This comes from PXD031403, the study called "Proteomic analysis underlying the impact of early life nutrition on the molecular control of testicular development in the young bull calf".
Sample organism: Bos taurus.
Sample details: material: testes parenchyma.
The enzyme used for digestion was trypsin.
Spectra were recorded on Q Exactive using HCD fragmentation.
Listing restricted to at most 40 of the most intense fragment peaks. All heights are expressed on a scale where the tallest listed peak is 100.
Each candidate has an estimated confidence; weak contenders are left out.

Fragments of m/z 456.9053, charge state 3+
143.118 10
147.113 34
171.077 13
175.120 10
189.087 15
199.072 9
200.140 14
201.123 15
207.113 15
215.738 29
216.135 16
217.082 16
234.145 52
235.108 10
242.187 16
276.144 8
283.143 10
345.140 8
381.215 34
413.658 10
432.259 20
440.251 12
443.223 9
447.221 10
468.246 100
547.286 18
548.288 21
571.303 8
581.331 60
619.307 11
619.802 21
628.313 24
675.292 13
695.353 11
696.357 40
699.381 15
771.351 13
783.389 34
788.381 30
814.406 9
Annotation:
147.11: y_1
189.09: int. SE-CO
199.07: int. SE-H2O
201.12: int. LS
207.11: int. SF-CO
216.14: y_2-H2O
217.08: int. SE
234.15: y_2
235.11: int. SF
242.19: b_2
345.14: int. SEQ
381.22: y_3
440.25: b_4-H2O
447.22: y_8-H2O 2+
468.25: y_4
581.33: y_5
619.31: y_11-H2O 2+
619.80: y_11-NH3 2+
628.31: y_11 2+
696.36: y_6
771.35: b_7-NH3
783.39: y_7
788.38: b_7
Sequences that fit:
#1 IKSEQSDLSFSK [secure, 99%]
Modified residues: none
Calculated mass: 1367.6933 Da
Mass error: +0.6 ppm
Cleavages seen: 9 of 11
Observed mass: 1367.694 Da
Order not shown by the fragments: S3-Q5